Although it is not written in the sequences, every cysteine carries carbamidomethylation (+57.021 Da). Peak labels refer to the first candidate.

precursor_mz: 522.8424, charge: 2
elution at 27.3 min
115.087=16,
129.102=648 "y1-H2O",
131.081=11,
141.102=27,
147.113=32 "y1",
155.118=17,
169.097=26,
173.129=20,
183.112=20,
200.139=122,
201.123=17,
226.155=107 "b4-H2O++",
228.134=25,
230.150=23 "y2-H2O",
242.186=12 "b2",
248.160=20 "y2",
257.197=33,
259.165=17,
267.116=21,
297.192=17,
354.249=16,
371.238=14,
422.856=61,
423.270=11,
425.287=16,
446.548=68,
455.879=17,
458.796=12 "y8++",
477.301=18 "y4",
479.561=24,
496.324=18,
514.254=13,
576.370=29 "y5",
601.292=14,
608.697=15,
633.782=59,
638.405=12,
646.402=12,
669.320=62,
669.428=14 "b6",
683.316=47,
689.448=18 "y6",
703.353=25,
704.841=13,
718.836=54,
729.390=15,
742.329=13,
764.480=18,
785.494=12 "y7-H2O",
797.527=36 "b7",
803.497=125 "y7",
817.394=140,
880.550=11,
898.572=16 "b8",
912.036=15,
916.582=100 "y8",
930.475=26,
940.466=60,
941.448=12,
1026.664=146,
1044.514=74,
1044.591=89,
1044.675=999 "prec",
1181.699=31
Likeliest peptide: KLNLVTKTK 99%
Modified residues: none; Calculated mass: 1043.6703 Da; Mass error: -0.0 ppm; Matched intensity: 58%; Bonds covered: 8 of 8; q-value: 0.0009; From protein: WD repeat-containing protein 20 (WDR20, Q8TBZ3); Protein positions: 494-502; Residues whose order the peaks leave open: none

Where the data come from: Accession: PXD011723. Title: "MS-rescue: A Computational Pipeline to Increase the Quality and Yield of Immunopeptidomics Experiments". Sample source (organism): Homo sapiens. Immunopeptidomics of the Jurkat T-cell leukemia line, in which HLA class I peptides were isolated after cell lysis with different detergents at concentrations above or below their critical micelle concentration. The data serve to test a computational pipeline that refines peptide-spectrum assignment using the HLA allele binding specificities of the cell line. Conditions of this sample: strain: Jurkat; material: cells; health: T-cell acute lymphoblastic leukemia; treatment: lysis with Triton X-100; dose: 0.113% (w/v); detergent concentration: high relative to critical micelle concentration; extract: HLA class I immunoprecipitation (W6/32); fraction: pooled even fractions. Take into account that no protease digestion was applied to these peptides. Data acquired on Orbitrap Fusion Lumos.